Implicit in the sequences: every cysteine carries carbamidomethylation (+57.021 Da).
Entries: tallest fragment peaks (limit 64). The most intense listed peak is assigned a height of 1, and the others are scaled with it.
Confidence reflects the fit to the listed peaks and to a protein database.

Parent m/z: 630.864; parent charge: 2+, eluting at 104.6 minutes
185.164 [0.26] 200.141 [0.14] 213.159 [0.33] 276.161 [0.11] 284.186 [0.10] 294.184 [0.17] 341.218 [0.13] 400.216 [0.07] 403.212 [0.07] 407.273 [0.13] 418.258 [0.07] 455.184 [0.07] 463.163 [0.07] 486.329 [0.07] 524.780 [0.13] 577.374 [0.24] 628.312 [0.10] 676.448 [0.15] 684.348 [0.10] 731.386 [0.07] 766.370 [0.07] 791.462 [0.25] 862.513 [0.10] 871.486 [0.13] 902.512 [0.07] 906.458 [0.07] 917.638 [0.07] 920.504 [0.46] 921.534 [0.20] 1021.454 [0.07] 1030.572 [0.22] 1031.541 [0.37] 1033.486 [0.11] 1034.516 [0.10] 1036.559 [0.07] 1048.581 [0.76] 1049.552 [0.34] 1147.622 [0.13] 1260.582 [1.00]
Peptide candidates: {"IVQEDVGLLFK": 0.99}
Modifications: none
Elemental formula: C59H97N13O17
Calculated monoisotopic mass: 1259.7125 Da
Intensity explained: 55%
Observed mass: 1259.713 Da
Order taken from the database: G7-L8, F10-K11
Fragment matches: a2 185.164 | b2 213.159 | y2 294.184 | b3 341.218 | y3 407.273 | y9^2 524.780 | y5 577.374 | y6 676.448 | b6 684.348 | y7 791.462 | y8-H2O 902.512 | y8 920.504 | y9-H2O 1030.572 | y9-NH3 1031.541 | y9 1048.581 | y10 1147.622

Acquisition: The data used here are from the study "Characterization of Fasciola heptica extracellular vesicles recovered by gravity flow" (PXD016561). The sample was prepared from Fasciola hepatica. The study characterises the protein cargo of extracellular vesicles released in vitro by adult Fasciola hepatica and isolated by a gravity flow dialysis method, comparing it with vesicles from differential centrifugation, and tests their immunomodulatory effects on murine dendritic cells. The deposited data are a shotgun proteomics identification of the gravity-flow vesicles. Experimental condition: material: extracellular vesicles from excretory-secretory products; time: adult stage, 5 h culture; extract: gravity flow dialysis isolation. The peptides come from proteins digested with trypsin.